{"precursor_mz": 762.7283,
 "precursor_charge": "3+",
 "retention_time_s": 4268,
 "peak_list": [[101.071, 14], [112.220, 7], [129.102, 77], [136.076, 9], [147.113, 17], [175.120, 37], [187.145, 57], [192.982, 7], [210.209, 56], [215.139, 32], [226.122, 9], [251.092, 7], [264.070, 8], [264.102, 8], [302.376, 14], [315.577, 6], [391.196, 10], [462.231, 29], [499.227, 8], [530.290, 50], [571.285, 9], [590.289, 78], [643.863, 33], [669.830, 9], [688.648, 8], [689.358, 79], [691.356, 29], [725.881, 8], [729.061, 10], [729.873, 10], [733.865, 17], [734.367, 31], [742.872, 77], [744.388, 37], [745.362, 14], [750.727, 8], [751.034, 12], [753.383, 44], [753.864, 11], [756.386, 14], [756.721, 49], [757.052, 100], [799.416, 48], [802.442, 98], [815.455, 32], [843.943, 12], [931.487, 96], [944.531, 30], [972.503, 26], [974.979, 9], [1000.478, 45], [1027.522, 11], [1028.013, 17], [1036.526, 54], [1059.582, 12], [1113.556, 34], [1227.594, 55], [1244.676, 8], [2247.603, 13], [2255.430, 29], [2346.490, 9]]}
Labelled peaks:
* 175.12 = y1 +R
* 391.20 = y3 +SE
* 462.23 = y4 +A
* 590.29 = y5 +Q
* 689.36 = y6 +V
* 802.44 = y7 +L
* 931.49 = y8 +E
* 1059.58 = y9 +K
* 530.29 = y9++
* 643.86 = y11++ +LN
* 843.94 = y14++ +RED
* 972.50 = y16++ +QE
* 1036.53 = y17++ +Q
* 691.36 = y17+++
* 215.14 = b2 +TL
* 1000.48 = b8
* 1113.56 = b9 +L
* 1227.59 = b10 +N
* 742.87 = b12++ +KE
* 799.42 = b13++ +L
* 1027.52 = y17-H2O++
* 1028.01 = y17-NH3++
* 669.83 = b11-NH3++
* 733.87 = b12-H2O++
* 734.37 = b12-NH3++
* 187.15 = a2
* 756.72 = prec-H2O+++
* 757.05 = prec-NH3+++
* 101.07 = Imm-Q
Best hit: TLQQEREDLNKELVQASER
Reliability: 0.99
Also possible: none in contention
Molecular formula: C94H160N30O36
Calculated monoisotopic mass: 2285.1612 Da
From protein: Serine/threonine-protein kinase MRCK alpha (CDC42BPA, Q5VT25)
Residues: 539-557
Observed mass: 2285.163 Da
Residues the ladder does not order: T1-L2, Q4-E5, R6-D8, S17-E18

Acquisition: Species of origin: Homo sapiens. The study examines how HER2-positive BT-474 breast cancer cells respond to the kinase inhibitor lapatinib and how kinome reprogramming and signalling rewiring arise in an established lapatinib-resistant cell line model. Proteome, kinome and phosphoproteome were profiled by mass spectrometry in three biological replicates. Recorded for this sample: material: cultured breast cancer cells. Cleavage enzyme: trypsin. The fragments were produced by HCD.